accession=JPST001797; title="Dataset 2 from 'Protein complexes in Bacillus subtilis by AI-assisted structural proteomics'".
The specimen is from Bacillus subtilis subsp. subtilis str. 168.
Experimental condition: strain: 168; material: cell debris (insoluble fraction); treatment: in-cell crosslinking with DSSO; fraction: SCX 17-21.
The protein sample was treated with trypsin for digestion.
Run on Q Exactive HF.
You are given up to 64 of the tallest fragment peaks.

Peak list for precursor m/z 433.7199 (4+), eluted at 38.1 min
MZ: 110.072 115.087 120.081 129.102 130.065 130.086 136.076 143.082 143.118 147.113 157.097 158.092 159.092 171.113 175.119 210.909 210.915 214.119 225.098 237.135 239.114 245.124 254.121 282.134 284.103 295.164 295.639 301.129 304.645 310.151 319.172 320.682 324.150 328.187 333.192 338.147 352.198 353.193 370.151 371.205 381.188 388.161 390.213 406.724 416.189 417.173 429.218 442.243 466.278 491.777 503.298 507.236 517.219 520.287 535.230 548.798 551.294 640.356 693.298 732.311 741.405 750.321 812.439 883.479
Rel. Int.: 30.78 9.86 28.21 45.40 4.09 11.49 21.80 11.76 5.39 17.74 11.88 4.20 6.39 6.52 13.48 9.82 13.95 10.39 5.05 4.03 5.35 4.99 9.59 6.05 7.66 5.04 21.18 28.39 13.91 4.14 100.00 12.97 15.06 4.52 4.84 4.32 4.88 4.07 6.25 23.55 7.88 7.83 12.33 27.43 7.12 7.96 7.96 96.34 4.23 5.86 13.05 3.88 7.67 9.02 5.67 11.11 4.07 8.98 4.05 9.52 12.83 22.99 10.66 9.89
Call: YHSFTGGVAATHIGWK
ID confidence: near certain, 99%
Modified residues: none
Chemical formula: C81H114N22O21
Calculated mass: 1730.8529 Da
Precursor mass error: -1.4 ppm
Share of listed intensity explained: 72%
Bonds covered: 14 of 15
Organism: Bacillus subtilis
Marked peaks:
y1 147.113
y2 333.192
y3 390.213
y4 503.298
y5 640.356
y5^2+ 320.682
y6 741.405
y6^2+ 371.205
y7 812.439
y7^2+ 406.724
y8 883.479
y8^2+ 442.243
y8^3+ 295.164
y9^2+ 491.777
y9^3+ 328.187
y10^2+ 520.287
y11^2+ 548.798
b2 301.129
b3 388.161
b4 535.230
b6 693.298
b7 750.321
y1-H2O 129.102
y1-NH3 130.086
b3-H2O 370.151
b4-H2O 517.219
b6-H2O^2+ 338.147
b7-H2O 732.311
b8-H2O^2+ 416.189
a4 507.236
parent-H2O^4+ 429.218
AA-CO internal 115.087
AA internal 143.082
VA-CO internal 143.118
GV internal 157.097
VA internal 171.113
GGV internal 214.119
HS internal 225.098
TH internal 239.114
ATH internal 310.151
THI internal 352.198
AATH internal 381.188
immonium H 110.072
immonium F 120.081
immonium Y 136.076
immonium W 159.092